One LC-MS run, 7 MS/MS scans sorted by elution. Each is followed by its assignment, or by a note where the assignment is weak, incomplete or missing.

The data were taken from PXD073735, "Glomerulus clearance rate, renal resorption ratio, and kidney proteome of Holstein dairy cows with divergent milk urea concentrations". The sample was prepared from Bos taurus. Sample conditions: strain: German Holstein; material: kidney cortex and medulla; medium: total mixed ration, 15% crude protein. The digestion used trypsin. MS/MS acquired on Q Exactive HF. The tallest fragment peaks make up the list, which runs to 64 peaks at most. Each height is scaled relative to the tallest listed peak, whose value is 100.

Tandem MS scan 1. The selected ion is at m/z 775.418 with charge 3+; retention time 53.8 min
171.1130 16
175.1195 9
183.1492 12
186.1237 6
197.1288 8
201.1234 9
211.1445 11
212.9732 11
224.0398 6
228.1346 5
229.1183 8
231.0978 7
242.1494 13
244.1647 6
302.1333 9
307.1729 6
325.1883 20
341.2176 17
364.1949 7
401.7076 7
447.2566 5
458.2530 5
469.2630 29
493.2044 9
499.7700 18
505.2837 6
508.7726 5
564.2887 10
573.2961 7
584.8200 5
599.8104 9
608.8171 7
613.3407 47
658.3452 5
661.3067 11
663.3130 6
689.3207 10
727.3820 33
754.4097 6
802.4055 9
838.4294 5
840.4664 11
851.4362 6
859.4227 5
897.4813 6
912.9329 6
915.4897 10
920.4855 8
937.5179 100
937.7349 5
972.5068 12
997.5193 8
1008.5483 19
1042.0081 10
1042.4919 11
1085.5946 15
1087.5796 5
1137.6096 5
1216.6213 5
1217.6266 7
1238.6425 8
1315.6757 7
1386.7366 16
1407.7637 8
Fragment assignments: 175.1195 [y1], 499.7700 [y8++], 564.2887 [y9++], 242.1494 [b2], 920.4855 [y16-NH3++], 997.5193 [y18-NH3++]
What it could be:
- LQAPGIALGDFLEQLPAERER isolated at M+1: uncertain, 60%

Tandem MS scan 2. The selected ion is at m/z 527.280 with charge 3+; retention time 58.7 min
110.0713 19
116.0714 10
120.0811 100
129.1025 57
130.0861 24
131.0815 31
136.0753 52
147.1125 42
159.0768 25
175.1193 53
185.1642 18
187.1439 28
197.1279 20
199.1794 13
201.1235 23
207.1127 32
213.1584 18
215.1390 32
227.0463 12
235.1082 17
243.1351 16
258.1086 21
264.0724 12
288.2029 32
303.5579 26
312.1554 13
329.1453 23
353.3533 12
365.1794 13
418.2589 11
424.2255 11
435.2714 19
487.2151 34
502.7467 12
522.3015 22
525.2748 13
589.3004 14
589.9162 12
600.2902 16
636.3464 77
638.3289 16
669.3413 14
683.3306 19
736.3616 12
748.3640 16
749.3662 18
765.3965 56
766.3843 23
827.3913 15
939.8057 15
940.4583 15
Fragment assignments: 175.1193 [y1], 288.2029 [y2], 435.2714 [y3], 522.3015 [y4], 636.3464 [y5], 765.3965 [y6], 159.0768 [b2], 487.2151 [b5], 748.3640 [y6-NH3], 638.3289 [y11-NH3++], 683.3306 [b7-H2O], 131.0815 [a2], 187.1439 [internal IT-CO], 197.1279 [internal IT-H2O], 207.1127 [internal SF-CO], 215.1390 [internal IT], 235.1082 [internal SF], 243.1351 [internal LE], 258.1086 [internal QE], 329.1453 [internal AQE], 120.0811 [F immonium], 749.3662 [y6-NH3 M+1]
What it could be:
- SAQEAITLENSFIR isolated at M+1: secure, 99%
Formula: C68H111N19O24; Order taken from the database: S1-A2, Q3-A5, I6-L8

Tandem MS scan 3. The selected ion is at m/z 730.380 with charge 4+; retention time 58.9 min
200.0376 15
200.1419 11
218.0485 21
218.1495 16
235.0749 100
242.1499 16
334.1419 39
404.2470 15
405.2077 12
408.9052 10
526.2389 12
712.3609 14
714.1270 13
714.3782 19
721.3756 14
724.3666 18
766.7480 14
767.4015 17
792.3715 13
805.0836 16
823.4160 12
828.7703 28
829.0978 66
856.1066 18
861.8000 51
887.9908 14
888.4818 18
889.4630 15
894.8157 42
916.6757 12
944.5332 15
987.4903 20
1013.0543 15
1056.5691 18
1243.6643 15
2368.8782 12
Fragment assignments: 218.1495 [y2], 404.2470 [y4], 887.9908 [y16++], 944.5332 [y17++], 1013.0543 [y18++], 1056.5691 [y19++], 766.7480 [y21+++], 805.0836 [y22+++], 828.7703 [y23+++], 861.8000 [y24+++], 894.8157 [y25+++], 235.0749 [b2], 334.1419 [b3], 242.1499 [internal LQ], 829.0978 [y23+++ M+1]
What it could be:
- SM(ox)VVADSVSHITQHLQHQALNSISVAK isolated at M+2: probable, 90%
Formula: C124H206N38O41S; Order taken from the database: S1-M2, S7-V8, T12-I23, S24-V25, A26-K27

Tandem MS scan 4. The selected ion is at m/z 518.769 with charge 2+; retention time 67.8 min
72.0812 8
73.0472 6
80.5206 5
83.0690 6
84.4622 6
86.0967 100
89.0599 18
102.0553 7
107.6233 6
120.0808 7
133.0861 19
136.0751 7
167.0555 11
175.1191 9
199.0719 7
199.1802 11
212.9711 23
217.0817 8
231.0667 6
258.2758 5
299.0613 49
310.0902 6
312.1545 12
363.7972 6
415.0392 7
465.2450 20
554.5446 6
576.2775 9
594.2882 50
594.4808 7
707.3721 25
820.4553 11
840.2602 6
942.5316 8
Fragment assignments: 175.1191 [y1], 465.2450 [y3], 594.2882 [y4], 707.3721 [y5], 820.4553 [y6], 217.0817 [b2], 576.2775 [y4-H2O], 199.0719 [b2-H2O], 312.1545 [b3-H2O], 102.0553 [a1], 86.0967 [L/I immonium], 120.0808 [F immonium]
What it could be:
- ESLLEE(me)FR: probable, 85%
Formula: C46H73N11O16; Order taken from the database: E1-S2, E6-F7

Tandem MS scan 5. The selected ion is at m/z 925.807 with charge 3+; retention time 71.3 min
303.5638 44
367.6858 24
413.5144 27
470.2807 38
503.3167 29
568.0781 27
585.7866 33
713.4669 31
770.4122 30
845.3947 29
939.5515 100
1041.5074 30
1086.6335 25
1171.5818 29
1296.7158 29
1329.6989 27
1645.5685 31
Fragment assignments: 503.3167 [y4], 713.4669 [y6], 939.5515 [y8], 470.2807 [y8++], 1086.6335 [y9], 1329.6989 [y11], 1041.5074 [b9], 585.7866 [b10++], 845.3947 [b14++]
What it could be:
- (fo)-NALKQETEVELYNEFPEPIKLDK: outside chance, 35%

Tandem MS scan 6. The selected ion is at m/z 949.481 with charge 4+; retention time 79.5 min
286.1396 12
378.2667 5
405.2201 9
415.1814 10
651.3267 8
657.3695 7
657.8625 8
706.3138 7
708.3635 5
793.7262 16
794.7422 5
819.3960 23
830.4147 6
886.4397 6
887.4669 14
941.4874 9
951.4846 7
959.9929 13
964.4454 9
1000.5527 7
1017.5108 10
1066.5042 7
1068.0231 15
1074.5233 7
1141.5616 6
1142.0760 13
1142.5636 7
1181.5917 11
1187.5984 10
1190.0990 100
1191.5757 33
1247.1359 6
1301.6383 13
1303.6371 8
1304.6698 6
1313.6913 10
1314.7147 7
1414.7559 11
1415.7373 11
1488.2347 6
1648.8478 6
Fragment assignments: 1313.6913 [y11], 657.3695 [y11++], 959.9929 [y16++], 1017.5108 [y17++], 1141.5616 [y19++], 1190.0990 [y20++], 793.7262 [y20+++], 1303.6371 [y22++], 286.1396 [b3], 415.1814 [b4], 706.3138 [b7], 819.3960 [b8], 1074.5233 [b11], 1187.5984 [b12], 1301.6383 [b13], 651.3267 [b13++], 1414.7559 [b14], 1068.0231 [b20++], 951.4846 [y16-NH3++], 1181.5917 [y20-NH3++], 405.2201 [internal PGHI]
What it could be:
- DGIEPGHIPGTINIPFTDFLTEDGLEKSPEEIRR isolated at M+2: probable, 90%
Formula: C168H262N44O56; Order taken from the database: D1-I3, P5-H7, P9-T11, F16-T17, F19-L20, T21-D23, G24-R34

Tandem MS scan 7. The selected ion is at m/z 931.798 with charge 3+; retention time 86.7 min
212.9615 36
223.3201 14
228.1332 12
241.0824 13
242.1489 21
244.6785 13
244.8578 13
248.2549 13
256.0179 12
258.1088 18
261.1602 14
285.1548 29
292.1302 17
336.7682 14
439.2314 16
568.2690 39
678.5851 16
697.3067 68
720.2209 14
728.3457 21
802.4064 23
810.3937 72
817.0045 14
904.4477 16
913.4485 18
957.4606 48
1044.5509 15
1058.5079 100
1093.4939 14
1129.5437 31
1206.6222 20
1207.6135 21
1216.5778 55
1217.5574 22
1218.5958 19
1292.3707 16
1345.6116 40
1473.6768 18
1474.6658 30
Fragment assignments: 439.2314 [y3], 568.2690 [y4], 697.3067 [y5], 810.3937 [y6], 957.4606 [y7], 1058.5079 [y8], 1129.5437 [y9], 1216.5778 [y10], 1345.6116 [y11], 1473.6768 [y12], 228.1332 [b2], 285.1548 [b3], 802.4064 [b7], 242.1489 [internal QL], 258.1088 [internal EQ], 261.1602 [internal IF]
What it could be:
- INGIFEQLGAYIQESATFLEETYR isolated at M+1: secure, 99%
Formula: C127H190N30O41; Order taken from the database: I1-N2, I4-Q7, L8-I12, T22-R24